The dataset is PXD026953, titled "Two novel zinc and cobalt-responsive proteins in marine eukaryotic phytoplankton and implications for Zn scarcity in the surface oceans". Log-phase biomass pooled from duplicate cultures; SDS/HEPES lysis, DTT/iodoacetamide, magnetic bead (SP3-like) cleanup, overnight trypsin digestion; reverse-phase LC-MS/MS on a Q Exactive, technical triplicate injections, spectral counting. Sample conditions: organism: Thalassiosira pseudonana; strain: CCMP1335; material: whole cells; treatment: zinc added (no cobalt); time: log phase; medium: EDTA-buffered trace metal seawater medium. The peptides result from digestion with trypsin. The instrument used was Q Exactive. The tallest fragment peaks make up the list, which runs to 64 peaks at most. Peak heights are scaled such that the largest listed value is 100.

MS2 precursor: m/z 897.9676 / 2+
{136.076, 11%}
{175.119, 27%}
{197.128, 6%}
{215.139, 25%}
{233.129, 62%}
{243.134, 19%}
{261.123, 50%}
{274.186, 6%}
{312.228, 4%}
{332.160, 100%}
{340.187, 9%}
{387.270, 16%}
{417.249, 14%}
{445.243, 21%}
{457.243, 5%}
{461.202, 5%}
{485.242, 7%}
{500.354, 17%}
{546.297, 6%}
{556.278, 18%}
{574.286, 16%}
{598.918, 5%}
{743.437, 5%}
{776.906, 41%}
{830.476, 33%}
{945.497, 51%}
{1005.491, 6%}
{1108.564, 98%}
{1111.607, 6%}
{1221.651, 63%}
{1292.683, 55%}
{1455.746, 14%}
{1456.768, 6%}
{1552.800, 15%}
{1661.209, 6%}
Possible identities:
* ELPYALYDSQDILVR - 99%
Formula: C82H127N19O26
Error: +0.4 ppm
Explained intensity: 92%
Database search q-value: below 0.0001
Order not fixed by the main ion series: E1-L2, Q10-D11
Matched peaks:
immonium Y: 136.076
y1: 175.119
a2: 215.139
PY-CO internal: 233.129
b2: 243.134
PY internal: 261.123
y2: 274.186
PYA internal: 332.160
b3: 340.187
y3: 387.270
LPYA internal: 445.243
b4-H2O: 485.242
y4: 500.354
b5-H2O: 556.278
b5: 574.286
y6: 743.437
y13++: 776.906
y7: 830.476
y8: 945.497
y9: 1108.564
y10: 1221.651
y11: 1292.683
y12: 1455.746
y13: 1552.800